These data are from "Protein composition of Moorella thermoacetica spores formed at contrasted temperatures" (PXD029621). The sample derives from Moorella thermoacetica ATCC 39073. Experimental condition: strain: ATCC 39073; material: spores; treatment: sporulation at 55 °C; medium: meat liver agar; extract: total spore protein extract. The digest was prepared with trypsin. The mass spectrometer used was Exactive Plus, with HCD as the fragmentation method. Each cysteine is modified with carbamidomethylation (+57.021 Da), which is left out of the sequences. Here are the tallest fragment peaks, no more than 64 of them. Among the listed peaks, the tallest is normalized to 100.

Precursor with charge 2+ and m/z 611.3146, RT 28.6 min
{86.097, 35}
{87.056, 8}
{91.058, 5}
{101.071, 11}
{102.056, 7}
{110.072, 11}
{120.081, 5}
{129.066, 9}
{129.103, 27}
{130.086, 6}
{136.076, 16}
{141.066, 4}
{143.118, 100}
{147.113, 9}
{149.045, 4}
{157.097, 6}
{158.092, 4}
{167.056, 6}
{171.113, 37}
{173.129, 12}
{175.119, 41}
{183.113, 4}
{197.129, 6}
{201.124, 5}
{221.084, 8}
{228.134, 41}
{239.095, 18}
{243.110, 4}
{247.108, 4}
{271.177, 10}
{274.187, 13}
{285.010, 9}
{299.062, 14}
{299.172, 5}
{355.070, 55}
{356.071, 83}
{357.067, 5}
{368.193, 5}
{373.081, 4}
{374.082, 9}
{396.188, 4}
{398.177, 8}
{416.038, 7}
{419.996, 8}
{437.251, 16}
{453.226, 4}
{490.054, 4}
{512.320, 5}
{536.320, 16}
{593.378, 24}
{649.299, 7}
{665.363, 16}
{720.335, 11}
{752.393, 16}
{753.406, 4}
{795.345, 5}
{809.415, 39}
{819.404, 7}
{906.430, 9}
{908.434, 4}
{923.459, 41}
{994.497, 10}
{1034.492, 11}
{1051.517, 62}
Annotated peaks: 87.056 -> immonium N, 101.071 -> internal GA-28, 102.056 -> immonium E, 129.066 -> internal GA, 129.103 -> internal VG-28, 136.076 -> immonium Y, 143.118 -> a2, 157.097 -> internal VG, 158.092 -> y1-17, 171.113 -> b2, 175.119 -> y1, 228.134 -> b3, 243.110 -> internal GAN, 271.177 -> a4, 274.187 -> y2, 299.172 -> b4, 396.188 -> b5-17, 437.251 -> y3, 453.226 -> y8-18^2+, 536.320 -> y4, 665.363 -> y5, 752.393 -> y6, 809.415 -> y7, 906.430 -> y8-17, 923.459 -> y8, 994.497 -> y9, 1034.492 -> y10-17, 1051.517 -> y10
Proposed sequence: AVGANGSEVYVR (99%)
Formula: C52H84N16O18; Precursor mass error: -0.2 ppm; Backbone bonds with an ion: 10 of 11; Protein: Citrate lyase (Moth_0400, Q2RLF5); Taxon: Moorella thermoacetica; Neutral mass: 1220.615 Da